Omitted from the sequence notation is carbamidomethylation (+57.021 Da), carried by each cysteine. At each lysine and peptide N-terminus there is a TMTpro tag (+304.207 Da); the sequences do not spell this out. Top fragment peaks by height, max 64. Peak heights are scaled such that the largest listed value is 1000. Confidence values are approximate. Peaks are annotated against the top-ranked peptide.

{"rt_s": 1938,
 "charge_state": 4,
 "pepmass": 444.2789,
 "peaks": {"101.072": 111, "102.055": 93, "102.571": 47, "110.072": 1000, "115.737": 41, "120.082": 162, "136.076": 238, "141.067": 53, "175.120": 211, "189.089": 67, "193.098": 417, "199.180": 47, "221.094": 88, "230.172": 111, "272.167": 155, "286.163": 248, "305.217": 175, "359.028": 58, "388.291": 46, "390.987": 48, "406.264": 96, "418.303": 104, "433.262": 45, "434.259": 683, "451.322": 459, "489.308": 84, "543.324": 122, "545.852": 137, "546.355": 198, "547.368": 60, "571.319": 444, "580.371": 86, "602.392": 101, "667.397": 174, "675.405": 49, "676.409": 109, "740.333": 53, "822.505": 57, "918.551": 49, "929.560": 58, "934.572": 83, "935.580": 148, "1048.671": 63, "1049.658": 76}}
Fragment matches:
mz,ion
175.120,y1
489.308,y5++
545.852,y6++
602.392,y7++
434.259,b1
571.319,b2
286.163,b2++
406.264,a1
543.324,a2
101.072,imm(Q)
102.055,imm(E)
110.072,imm(H)
305.217,tag ion
Match: EHILEQLKR (secure)
Monoisotopic mass: 1773.0758 Da
Precursor mass error: +6.0 ppm
Protein: Intermembrane lipid transfer protein VPS13C (Vps13c, Q8BX70)
Location: 272-280
Precursor neutral mass: 1773.086 Da
Order not fixed by the main ion series: E5-K8

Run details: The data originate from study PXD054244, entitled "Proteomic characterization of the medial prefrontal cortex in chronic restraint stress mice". The sample material stems from Mus musculus. Recorded for this sample: material: medial prefrontal cortex. Protease: trypsin. Spectrometer: Orbitrap Fusion Lumos.